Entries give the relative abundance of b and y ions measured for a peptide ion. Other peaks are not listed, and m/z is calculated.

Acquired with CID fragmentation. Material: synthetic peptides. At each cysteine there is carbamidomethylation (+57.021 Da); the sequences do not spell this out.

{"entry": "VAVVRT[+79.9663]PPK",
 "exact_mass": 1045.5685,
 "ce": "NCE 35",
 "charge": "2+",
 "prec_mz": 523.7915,
 "mz": [171.113, 244.166, 270.181, 341.218, 389.205, 402.212, 438.739, 474.257, 678.333, 706.365, 777.402, 876.470],
 "intensity": [2, 5, 3, 50, 2, 1, 9, 100, 3, 21, 3, 2],
 "ion": ["b(2)", "y(2)", "b(3)", "y(3)", "y(6)²⁺", "b(7)²⁺", "y(7)²⁺", "y(8)²⁺", "y(5)", "b(6)", "y(6)", "y(7)"]}

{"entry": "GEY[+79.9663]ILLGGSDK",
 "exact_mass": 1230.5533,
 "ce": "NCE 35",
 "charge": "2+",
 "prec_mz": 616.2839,
 "mz": [187.071, 262.140, 349.172, 406.193, 430.101, 463.215, 523.252, 543.185, 576.299, 587.773, 656.269, 689.383, 769.353, 802.467, 826.375, 883.396, 970.428, 1045.497, 1085.455],
 "intensity": [2, 2, 4, 11, 30, 100, 2, 24, 55, 4, 29, 33, 49, 19, 8, 3, 2, 19, 2],
 "ion": ["b(2)", "y(2)", "y(3)", "y(4)", "b(3)", "y(5)", "y(9)²⁺", "b(4)", "y(6)", "y(10)²⁺", "b(5)", "y(7)", "b(6)", "y(8)", "b(7)", "b(8)", "b(9)", "y(9)", "b(10)"]}

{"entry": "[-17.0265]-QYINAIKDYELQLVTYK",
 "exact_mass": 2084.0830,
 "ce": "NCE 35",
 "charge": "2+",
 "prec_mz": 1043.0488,
 "mz": [310.176, 388.187, 411.224, 465.240, 497.284, 502.230, 510.292, 573.267, 578.816, 611.293, 623.376, 636.330, 667.835, 686.351, 700.377, 731.864, 751.435, 756.919, 788.406, 792.438, 814.446, 837.940, 849.459, 864.519, 888.464, 906.001, 929.473, 969.996, 987.533, 993.562, 1092.536, 1156.625, 1221.579, 1271.652, 1334.663, 1399.747, 1462.721, 1512.831, 1575.805, 1583.868, 1674.874, 1697.911, 1775.921, 1810.995, 1938.985],
 "intensity": [3, 7, 20, 1, 6, 13, 9, 100, 1, 5, 11, 1, 7, 13, 5, 6, 10, 5, 13, 6, 4, 2, 17, 23, 9, 9, 23, 12, 7, 16, 8, 27, 21, 62, 4, 74, 12, 19, 6, 5, 8, 1, 3, 3, 4],
 "ion": ["y(2)", "b(3)", "y(3)", "b(8)²⁺", "y(8)²⁺", "b(4)", "y(4)", "b(5)", "y(9)²⁺", "b(10)²⁺", "y(5)", "y(10)²⁺", "b(11)²⁺", "b(6)", "y(11)²⁺", "b(12)²⁺", "y(6)", "y(12)²⁺", "b(13)²⁺", "y(13)²⁺", "b(7)", "b(14)²⁺", "y(14)²⁺", "y(7)", "b(15)²⁺", "y(15)²⁺", "b(8)", "b(16)²⁺", "y(16)²⁺", "y(8)", "b(9)", "y(9)", "b(10)", "y(10)", "b(11)", "y(11)", "b(12)", "y(12)", "b(13)", "y(13)", "b(14)", "y(14)", "b(15)", "y(15)", "b(16)"]}

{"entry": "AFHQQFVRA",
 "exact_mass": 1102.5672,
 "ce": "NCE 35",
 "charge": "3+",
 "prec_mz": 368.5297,
 "mz": [173.116, 219.113, 242.619, 246.156, 306.648, 310.679, 345.224, 356.172, 380.182, 429.716, 443.238, 484.230, 492.293, 507.767, 516.772, 612.289, 620.352, 748.410, 759.357],
 "intensity": [2, 11, 7, 24, 21, 4, 100, 8, 14, 3, 63, 10, 65, 32, 59, 10, 2, 2, 1],
 "ion": ["y(3)²⁺", "b(2)", "b(4)²⁺", "y(2)", "b(5)²⁺", "y(5)²⁺", "y(3)", "b(3)", "b(6)²⁺", "b(7)²⁺", "y(7)²⁺", "b(4)", "y(4)", "b(8)²⁺", "y(8)²⁺", "b(5)", "y(5)", "y(6)", "b(6)"]}

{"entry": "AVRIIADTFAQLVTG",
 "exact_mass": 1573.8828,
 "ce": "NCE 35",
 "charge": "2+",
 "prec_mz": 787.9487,
 "mz": [327.214, 389.239, 440.298, 494.285, 517.298, 529.803, 553.382, 588.335, 593.833, 624.419, 650.375, 699.909, 735.404, 739.446, 750.433, 752.430, 836.451, 840.494, 951.478, 987.562, 1022.515, 1058.599, 1186.658, 1299.742, 1398.810],
 "intensity": [4, 2, 2, 3, 3, 2, 7, 4, 26, 5, 100, 71, 4, 8, 96, 3, 3, 5, 3, 7, 3, 8, 15, 8, 3],
 "ion": ["b(3)", "y(4)", "b(4)", "b(9)²⁺", "y(5)", "b(10)²⁺", "b(5)", "y(6)", "b(11)²⁺", "b(6)", "b(12)²⁺", "b(13)²⁺", "y(7)", "b(7)", "b(14)²⁺", "y(14)²⁺", "y(8)", "b(8)", "y(9)", "b(9)", "y(10)", "b(10)", "b(11)", "b(12)", "b(13)"]}

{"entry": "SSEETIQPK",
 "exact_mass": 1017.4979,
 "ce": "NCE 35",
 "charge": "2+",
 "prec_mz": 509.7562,
 "mz": [147.113, 175.071, 243.158, 244.166, 293.682, 304.114, 372.224, 422.724, 433.157, 466.240, 485.308, 534.204, 586.356, 647.288, 715.398, 775.347, 844.441, 872.400],
 "intensity": [6, 25, 2, 100, 4, 9, 96, 57, 28, 23, 57, 19, 64, 60, 72, 98, 62, 19],
 "ion": ["y(1)", "b(2)", "y(4)²⁺", "y(2)", "y(5)²⁺", "b(3)", "y(3)", "y(7)²⁺", "b(4)", "y(8)²⁺", "y(4)", "b(5)", "y(5)", "b(6)", "y(6)", "b(7)", "y(7)", "b(8)"]}

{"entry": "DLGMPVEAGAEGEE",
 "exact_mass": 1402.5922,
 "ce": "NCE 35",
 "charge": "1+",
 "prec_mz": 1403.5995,
 "mz": [591.226, 662.263, 742.344, 791.305, 813.381, 870.403, 941.440, 987.427, 1070.482, 1118.467, 1127.504, 1175.489, 1256.546, 1288.573],
 "intensity": [2, 11, 5, 17, 15, 4, 15, 100, 29, 10, 8, 22, 41, 3],
 "ion": ["y(6)", "y(7)", "b(7)", "y(8)", "b(8)", "b(9)", "b(10)", "y(10)", "b(11)", "y(11)", "b(12)", "y(12)", "b(13)", "y(13)"]}

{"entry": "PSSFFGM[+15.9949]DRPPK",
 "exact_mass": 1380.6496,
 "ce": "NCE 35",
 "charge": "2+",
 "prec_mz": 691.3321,
 "mz": [244.166, 272.124, 341.218, 419.193, 482.239, 497.319, 521.227, 555.774, 566.261, 569.753, 599.290, 612.346, 618.279, 623.282, 642.806, 759.382, 770.318, 816.403, 885.345, 963.472, 1041.446, 1110.540, 1138.499, 1197.572, 1235.551, 1284.604],
 "intensity": [4, 5, 29, 10, 4, 100, 3, 8, 12, 3, 44, 19, 8, 4, 37, 8, 3, 61, 68, 45, 41, 13, 2, 11, 2, 5],
 "ion": ["y(2)", "b(3)", "y(3)", "b(4)", "y(8)²⁺", "y(4)", "b(9)²⁺", "y(9)²⁺", "b(5)", "b(10)²⁺", "y(10)²⁺", "y(5)", "b(11)²⁺", "b(6)", "y(11)²⁺", "y(6)", "b(7)", "y(7)", "b(8)", "y(8)", "b(9)", "y(9)", "b(10)", "y(10)", "b(11)", "y(11)"]}

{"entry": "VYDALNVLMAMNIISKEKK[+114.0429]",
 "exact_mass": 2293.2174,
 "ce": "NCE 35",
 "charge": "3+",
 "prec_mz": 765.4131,
 "mz": [261.156, 263.139, 378.166, 389.251, 449.203, 518.293, 537.319, 562.287, 602.840, 638.358, 646.388, 676.330, 703.878, 733.420, 775.398, 809.955, 846.504, 866.976, 888.483, 923.518, 959.588, 1016.550, 1017.542, 1019.523, 1073.631, 1090.560, 1098.082],
 "intensity": [2, 5, 6, 2, 2, 2, 2, 4, 4, 9, 2, 4, 17, 17, 2, 10, 3, 27, 2, 17, 16, 71, 100, 2, 1, 2, 18],
 "ion": ["y(1)", "b(2)", "b(3)", "y(2)", "b(4)", "y(3)", "y(8)²⁺", "b(5)", "y(9)²⁺", "y(10)²⁺", "y(4)", "b(6)", "y(11)²⁺", "y(5)", "b(7)", "y(13)²⁺", "y(6)", "y(14)²⁺", "b(8)", "y(15)²⁺", "y(7)", "y(17)²⁺", "b(18)²⁺", "b(9)", "y(8)", "b(10)", "y(18)²⁺"]}

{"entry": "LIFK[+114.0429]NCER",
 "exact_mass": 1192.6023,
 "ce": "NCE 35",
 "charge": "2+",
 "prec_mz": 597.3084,
 "mz": [175.119, 227.175, 304.162, 374.244, 410.690, 464.192, 484.224, 540.766, 578.235, 616.382, 730.425, 820.373, 890.455, 967.441, 1019.498],
 "intensity": [1, 6, 2, 2, 3, 5, 100, 25, 19, 6, 2, 13, 1, 27, 3],
 "ion": ["y(1)", "b(2)", "y(2)", "b(3)", "y(5)²⁺", "y(3)", "y(6)²⁺", "y(7)²⁺", "y(4)", "b(4)", "b(5)", "y(5)", "b(6)", "y(6)", "b(7)"]}

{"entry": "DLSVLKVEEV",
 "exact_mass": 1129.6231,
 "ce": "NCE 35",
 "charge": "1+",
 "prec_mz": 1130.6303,
 "mz": [415.219, 528.303, 603.335, 656.398, 716.419, 755.466, 815.487, 884.509, 902.519, 1013.551, 1015.603],
 "intensity": [6, 20, 19, 13, 17, 100, 5, 63, 9, 79, 26],
 "ion": ["b(4)", "b(5)", "y(5)", "b(6)", "y(6)", "b(7)", "y(7)", "b(8)", "y(8)", "b(9)", "y(9)"]}